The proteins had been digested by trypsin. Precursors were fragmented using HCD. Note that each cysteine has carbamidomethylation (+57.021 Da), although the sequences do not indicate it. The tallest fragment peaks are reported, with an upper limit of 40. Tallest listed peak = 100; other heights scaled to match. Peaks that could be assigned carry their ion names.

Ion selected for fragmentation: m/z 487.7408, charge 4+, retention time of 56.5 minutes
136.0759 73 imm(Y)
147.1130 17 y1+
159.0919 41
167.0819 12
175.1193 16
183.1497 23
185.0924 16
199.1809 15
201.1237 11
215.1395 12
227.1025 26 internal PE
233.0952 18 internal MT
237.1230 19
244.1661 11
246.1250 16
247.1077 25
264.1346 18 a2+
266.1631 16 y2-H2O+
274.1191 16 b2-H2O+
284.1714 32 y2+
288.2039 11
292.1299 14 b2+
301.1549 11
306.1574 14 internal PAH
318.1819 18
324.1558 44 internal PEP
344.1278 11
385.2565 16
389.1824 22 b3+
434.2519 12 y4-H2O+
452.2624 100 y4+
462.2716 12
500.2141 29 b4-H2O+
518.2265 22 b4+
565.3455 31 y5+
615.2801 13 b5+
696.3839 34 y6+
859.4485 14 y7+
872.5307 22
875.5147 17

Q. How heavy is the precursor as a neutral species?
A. 1946.934 Da, from (m/z − 1.00728) × 4.

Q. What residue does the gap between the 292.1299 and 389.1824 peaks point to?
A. The spacing comes out at 97.0525. That corresponds to proline (P), residue mass 97.0528.

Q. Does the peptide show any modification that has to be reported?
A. No modifications to list.

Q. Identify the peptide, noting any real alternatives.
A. QYPEPIEMTYMLPAHK
Confidence in the match: high

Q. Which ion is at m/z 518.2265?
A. Peak m/z 518.2265 -> b4+: the first 4 residues (QYPE), charge 1+.